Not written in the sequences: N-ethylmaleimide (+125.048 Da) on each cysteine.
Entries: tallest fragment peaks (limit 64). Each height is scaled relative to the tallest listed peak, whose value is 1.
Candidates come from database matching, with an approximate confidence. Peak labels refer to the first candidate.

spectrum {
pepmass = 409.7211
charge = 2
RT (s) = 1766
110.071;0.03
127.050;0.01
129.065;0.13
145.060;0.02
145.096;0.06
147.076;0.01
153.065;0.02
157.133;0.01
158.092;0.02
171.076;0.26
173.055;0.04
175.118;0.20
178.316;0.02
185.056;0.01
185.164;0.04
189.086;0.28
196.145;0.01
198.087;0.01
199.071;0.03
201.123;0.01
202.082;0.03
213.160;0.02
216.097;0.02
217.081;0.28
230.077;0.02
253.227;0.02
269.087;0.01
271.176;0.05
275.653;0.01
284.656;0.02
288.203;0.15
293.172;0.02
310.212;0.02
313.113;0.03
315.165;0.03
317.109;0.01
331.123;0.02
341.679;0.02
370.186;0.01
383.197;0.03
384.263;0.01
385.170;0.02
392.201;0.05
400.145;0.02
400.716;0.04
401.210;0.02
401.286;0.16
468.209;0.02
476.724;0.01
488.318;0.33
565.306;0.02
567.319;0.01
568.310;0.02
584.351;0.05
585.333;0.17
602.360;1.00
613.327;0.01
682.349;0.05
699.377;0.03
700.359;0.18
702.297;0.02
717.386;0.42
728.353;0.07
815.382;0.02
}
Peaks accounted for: {"y1": 175.118, "y2": 288.203, "y3": 401.286, "y4": 488.318, "y5": 602.360, "y6": 717.386, "b2": 217.081, "b3": 331.123, "y1-NH3": 158.092, "y2-NH3": 271.176, "y3-NH3": 384.263, "y5-H2O": 584.351, "y5-NH3": 585.333, "y5-NH3++": 293.172, "y6-H2O": 699.377, "y6-NH3": 700.359, "b2-H2O": 199.071, "b3-H2O": 313.113, "b4-H2O": 400.145, "a2": 189.086, "p-H2O++": 400.716, "p-NH3++": 401.210, "int(SL)": 201.123, "int(NS)": 202.082, "int(DN)": 230.077, "int(NSL)": 315.165, "int(DNS)": 317.109}
Matches:
#1 TDNSLLR - confident
Monoisotopic mass: 817.4294 Da; Precursor error: -2.1 ppm; Share of listed intensity explained: 75%; Cleavages seen: 6 of 6; Source protein: Eukaryotic translation initiation factor 3 subunit C (NIP1, A0A511KBN6); Protein positions: 544-550; Species: Rhodotorula toruloides; Neutral mass: 817.428 Da

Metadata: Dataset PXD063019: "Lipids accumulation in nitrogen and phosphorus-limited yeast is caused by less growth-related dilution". Species listed for the study: Yarrowia lipolytica and Rhodotorula toruloides. Conditions of this sample: strain: IFO0880; material: cells; method: label-free data-dependent acquisition, Orbitrap Fusion Lumos. Proteolysis was carried out with trypsin. Fragmentation was done with HCD.